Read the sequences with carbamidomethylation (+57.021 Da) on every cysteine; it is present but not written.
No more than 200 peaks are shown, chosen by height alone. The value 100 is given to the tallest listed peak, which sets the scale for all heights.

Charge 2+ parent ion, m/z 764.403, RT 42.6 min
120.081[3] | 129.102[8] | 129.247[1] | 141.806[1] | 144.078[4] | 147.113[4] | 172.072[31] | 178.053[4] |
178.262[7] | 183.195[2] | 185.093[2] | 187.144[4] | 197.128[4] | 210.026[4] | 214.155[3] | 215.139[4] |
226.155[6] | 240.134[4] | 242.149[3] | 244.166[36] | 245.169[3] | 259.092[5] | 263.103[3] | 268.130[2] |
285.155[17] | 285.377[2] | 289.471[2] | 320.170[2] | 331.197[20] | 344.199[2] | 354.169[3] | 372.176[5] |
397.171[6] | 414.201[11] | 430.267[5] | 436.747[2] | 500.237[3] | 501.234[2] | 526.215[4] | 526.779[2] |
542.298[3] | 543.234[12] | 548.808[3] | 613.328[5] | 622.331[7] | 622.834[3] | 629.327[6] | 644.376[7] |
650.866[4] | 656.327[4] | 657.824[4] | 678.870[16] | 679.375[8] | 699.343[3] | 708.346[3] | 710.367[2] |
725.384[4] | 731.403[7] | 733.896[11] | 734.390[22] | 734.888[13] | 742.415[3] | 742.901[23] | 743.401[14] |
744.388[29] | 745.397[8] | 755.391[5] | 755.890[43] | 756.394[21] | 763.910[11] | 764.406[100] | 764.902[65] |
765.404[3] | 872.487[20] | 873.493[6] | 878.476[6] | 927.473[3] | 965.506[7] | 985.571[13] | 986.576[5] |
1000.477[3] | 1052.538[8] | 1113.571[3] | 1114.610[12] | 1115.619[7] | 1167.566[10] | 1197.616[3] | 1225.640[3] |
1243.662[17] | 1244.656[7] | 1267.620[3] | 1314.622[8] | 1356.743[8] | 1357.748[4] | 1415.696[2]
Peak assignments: 129.102 (y1-H2O); 144.078 (a1); 147.113 (y1); 172.072 (b1); 185.093 (SP internal); 226.155 (y2-H2O); 244.166 (y2); 245.169 (y2 isotope); 259.092 (EE internal); 268.130 (b2-NH3); 285.155 (b2); 331.197 (y3); 354.169 (IEE-H2O internal); 372.176 (IEE internal); 397.171 (b3-NH3); 414.201 (b3); 430.267 (y4); 436.747 (y8^2); 526.215 (b4-NH3); 543.234 (b4); 548.808 (y10-H2O^2); 613.328 (y11-H2O^2); 622.331 (y11^2); 622.834 (y11^2 isotope); 656.327 (b5); 678.870 (y12^2); 679.375 (y12^2 isotope); 744.388 (y7); 745.397 (y7 isotope); 755.391 (parent-H2O^2); 755.890 (parent-NH3^2); 756.394 (parent-NH3^2 isotope); 764.406 (parent^2); 764.902 (parent^2 isotope); 765.404 (parent^2 2nd isotope); 872.487 (y8); 873.493 (y8 isotope); 985.571 (y9); 986.576 (y9 isotope); 1114.610 (y10); 1115.619 (y10 isotope); 1197.616 (b10); 1225.640 (y11-H2O); 1243.662 (y11); 1244.656 (y11 isotope); 1267.620 (b11-NH3); 1356.743 (y12); 1357.748 (y12 isotope)
Best hit: [Carbamyl]-QIEELKGQEVSPK
Confidence in the match: probable
Alternatives: n/a
Elemental formula: C65H110N18O24
Calculated mass: 1526.7940 Da
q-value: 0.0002
Source protein: Ubiquitin carboxyl-terminal hydrolase isozyme L1 (Uchl1, Q9R0P9)
Precursor neutral mass: 1526.791 Da

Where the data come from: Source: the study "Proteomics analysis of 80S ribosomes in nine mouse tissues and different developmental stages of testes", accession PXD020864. Derived from Mus musculus. 80S monosomes isolated; proteins extracted in urea buffer, trypsin digested, desalted on tC18 Sep-Pak; nanoLC (Easy-nLC 1200, PepMap C18 trap and 25 cm analytical column) coupled to Orbitrap Fusion Lumos. Experimental condition: material: brain; time: adult; extract: 80S ribosome (monosome) proteins. Enzyme used for proteolysis: trypsin. Note that the data were acquired on Orbitrap Fusion Lumos with HCD fragmentation.